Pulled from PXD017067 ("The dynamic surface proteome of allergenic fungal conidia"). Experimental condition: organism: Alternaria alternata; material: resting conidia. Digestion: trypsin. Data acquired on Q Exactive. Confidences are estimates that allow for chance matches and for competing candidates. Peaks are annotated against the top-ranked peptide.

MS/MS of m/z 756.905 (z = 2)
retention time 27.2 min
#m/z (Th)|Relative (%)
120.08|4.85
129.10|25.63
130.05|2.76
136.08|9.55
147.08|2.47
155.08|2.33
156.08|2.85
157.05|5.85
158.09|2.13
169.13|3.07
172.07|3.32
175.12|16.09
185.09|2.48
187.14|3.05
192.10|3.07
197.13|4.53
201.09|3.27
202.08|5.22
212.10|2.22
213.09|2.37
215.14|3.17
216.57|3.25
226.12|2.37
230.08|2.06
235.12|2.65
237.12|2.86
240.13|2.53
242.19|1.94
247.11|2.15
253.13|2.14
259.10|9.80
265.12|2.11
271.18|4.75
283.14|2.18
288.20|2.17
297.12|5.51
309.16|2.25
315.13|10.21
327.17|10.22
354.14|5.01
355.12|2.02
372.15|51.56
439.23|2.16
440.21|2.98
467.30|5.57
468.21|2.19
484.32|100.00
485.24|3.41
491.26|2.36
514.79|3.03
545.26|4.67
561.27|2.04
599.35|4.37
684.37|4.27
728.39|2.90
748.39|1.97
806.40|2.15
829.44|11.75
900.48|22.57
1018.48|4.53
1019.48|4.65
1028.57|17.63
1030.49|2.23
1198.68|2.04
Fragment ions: 175.12 -> y1 +R; 288.20 -> y2 +I; 484.32 -> y4 +PV; 599.35 -> y5 +D; 728.39 -> y6 +E; 829.44 -> y7 +T; 900.48 -> y8 +A; 1028.57 -> y9 +K; 514.79 -> y9²⁺; 1198.68 -> y11 +GI; 201.09 -> b2 +[Acetyl]-AS; 315.13 -> b3 +N; 372.15 -> b4 +G; 485.24 -> b5 +I; 684.37 -> b7 +KA; 158.09 -> y1-NH3; 271.18 -> y2-NH3; 467.30 -> y4-NH3; 297.12 -> b3-H2O; 354.14 -> b4-H2O; 468.21 -> b5-NH3; 748.39 -> p-NH3²⁺; 169.13 -> int PV-CO; 172.07 -> int NG; 185.09 -> int DP-CO; 197.13 -> int PV; 202.08 -> int SN; 213.09 -> int DP; 242.19 -> int IK; 259.10 -> int SNG
Potential peptides:
1. [Acetyl]-ASNGIKATEDPVIR: 0.99
Modifications: acetylation on the N-terminus; Formula: C64H109N19O23; Bond coverage: 11 of 13; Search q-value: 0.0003